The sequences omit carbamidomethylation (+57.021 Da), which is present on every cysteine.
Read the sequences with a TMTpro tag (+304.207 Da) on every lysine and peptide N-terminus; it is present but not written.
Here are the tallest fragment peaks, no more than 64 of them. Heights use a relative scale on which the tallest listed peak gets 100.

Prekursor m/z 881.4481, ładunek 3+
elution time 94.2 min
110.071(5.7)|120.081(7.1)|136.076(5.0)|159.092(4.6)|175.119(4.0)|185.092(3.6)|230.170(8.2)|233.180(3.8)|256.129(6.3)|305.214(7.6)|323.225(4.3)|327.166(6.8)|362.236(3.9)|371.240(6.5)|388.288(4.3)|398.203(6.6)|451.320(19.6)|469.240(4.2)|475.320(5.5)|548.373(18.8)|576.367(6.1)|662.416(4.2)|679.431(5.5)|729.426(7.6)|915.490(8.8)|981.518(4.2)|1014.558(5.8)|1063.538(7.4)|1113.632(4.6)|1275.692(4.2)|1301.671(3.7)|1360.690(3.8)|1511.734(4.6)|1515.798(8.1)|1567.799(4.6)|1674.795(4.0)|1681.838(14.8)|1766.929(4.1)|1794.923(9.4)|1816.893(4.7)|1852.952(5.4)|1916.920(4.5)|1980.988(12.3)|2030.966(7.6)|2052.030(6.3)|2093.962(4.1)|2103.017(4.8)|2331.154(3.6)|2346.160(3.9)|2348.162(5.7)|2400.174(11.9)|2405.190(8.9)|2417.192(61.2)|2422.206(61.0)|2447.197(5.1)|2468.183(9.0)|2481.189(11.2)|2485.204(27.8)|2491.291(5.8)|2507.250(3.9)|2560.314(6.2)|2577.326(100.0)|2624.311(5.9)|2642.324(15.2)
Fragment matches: 451.320 [y1] | 548.373 [y2] | 662.416 [y3] | 362.236 [b1] | 475.320 [b2] | 576.367 [b3] | 1063.538 [b7] | 1301.671 [y8-CH4SO] | 1515.798 [y10-CH4SO] | 1816.893 [y13-CH4SO] | 1511.734 [b11-CH4SO] | 1674.795 [b12-CH4SO] | 1916.920 [b14-CH4SO] | 2030.966 [b15-CH4SO] | 2642.324 [p] | 136.076 [Imm-Y] | 159.092 [Imm-W] | 305.214 [tag ion]
Best match: GITWGEDTLM[Oxidation]EYLENPK, carrying a sodium ion in place of a proton (+21.982 Da) at an undetermined site - tentative

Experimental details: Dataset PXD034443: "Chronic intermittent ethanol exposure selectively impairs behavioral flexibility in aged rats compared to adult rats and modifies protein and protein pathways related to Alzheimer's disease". Organism of origin: Rattus norvegicus. Proteolytic enzyme: trypsin. Mass spectrometer used: Q Exactive HF.